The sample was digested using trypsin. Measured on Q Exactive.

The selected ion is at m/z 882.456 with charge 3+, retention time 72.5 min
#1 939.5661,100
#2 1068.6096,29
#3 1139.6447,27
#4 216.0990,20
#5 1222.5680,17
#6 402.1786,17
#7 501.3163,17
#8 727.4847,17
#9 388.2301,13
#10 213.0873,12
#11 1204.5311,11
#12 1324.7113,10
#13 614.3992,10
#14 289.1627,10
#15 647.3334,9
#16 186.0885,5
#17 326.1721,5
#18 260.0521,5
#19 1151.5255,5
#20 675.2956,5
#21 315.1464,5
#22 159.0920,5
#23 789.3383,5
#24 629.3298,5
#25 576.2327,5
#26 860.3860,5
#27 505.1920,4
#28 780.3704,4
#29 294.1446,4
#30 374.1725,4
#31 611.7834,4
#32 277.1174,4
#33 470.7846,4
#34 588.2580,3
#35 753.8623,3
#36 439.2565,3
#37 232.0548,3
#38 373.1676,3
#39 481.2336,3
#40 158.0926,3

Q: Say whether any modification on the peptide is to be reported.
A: No, there is none to report.

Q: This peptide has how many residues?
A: 25 residues in total.

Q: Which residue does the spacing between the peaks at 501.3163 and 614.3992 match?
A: The match is leucine or isoleucine (L/I): gap 113.0829, residue mass 113.0841.

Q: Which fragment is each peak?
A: y_3 +GGR at 289.1627 | y_4 +V at 388.2301 | y_5 +I at 501.3163 | y_6 +I at 614.3992 | y_7 +L at 727.4847 | y_9 +PD at 939.5661 | y_10 +E at 1068.6096 | y_11 +A at 1139.6447 | y_13 +NA at 1324.7113 | b_10 at 1151.5255 | b_11 +A at 1222.5680 | y_1-NH3 at 158.0926 | b_6-H2O at 629.3298 | int(NA) at 186.0885 | int(PD) at 213.0873 | int(FE) at 277.1174 | int(PDL) at 326.1721 | int(FEP) at 374.1725 | int(PDLI) at 439.2565 | int(EPDY) at 505.1920 | int(PDYEA) at 576.2327 | int(PDYEAV) at 675.2956

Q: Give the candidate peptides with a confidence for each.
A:
#1 VGTLFEPDYEAVNAAEPDLIIVGGR 99%